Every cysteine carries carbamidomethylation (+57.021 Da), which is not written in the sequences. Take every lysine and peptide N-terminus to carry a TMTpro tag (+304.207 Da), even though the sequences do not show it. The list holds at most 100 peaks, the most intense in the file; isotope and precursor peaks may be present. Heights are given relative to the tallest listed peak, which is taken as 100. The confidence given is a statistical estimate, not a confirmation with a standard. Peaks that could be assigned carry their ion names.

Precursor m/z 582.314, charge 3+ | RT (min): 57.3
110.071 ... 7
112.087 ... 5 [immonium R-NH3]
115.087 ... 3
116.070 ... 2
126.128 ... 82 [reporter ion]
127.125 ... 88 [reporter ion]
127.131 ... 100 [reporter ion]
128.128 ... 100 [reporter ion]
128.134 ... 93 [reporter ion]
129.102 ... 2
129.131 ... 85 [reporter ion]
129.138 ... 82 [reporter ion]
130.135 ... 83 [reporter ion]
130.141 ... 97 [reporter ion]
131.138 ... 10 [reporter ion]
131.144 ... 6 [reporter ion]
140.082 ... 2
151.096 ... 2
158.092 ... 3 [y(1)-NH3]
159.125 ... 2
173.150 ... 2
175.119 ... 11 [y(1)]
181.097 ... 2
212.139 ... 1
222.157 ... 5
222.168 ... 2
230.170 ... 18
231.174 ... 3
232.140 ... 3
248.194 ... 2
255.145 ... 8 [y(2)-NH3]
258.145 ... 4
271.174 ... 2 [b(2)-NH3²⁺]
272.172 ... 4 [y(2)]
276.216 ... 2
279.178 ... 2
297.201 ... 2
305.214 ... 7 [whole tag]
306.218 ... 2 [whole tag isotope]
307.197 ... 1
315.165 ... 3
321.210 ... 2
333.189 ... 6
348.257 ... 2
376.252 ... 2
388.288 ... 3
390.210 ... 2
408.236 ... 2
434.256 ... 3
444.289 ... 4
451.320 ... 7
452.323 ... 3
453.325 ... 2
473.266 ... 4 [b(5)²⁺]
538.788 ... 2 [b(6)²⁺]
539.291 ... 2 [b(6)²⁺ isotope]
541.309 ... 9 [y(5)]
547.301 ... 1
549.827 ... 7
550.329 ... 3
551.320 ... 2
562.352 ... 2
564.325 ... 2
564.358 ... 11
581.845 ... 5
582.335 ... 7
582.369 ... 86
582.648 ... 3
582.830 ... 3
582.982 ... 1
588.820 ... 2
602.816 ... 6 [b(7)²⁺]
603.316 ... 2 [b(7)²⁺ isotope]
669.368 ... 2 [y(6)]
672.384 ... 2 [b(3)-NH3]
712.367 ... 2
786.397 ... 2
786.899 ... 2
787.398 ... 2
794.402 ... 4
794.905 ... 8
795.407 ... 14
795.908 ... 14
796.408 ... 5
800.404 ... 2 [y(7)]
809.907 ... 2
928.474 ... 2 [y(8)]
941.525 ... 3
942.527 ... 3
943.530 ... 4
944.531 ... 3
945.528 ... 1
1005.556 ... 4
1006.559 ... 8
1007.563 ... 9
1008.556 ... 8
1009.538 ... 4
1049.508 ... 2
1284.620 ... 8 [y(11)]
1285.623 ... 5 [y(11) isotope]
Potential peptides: {"RPMQQMQPTAPR": "99%"}
Mods: only the fixed ones
Molecular formula: C67[13C]7H126N22[15N]2O20S2
Bonds covered: 7 of 11
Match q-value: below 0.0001
Source protein: RNA-binding protein 33 (RBM33, Q96EV2)
Order not shown by the fragments: P2-Q4, P8-A10

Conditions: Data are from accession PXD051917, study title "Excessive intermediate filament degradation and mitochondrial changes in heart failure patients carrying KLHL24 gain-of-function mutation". The sample is from Homo sapiens. The protease here was trypsin. Peptides were fragmented with HCD and the spectra were recorded on Orbitrap Exploris 480.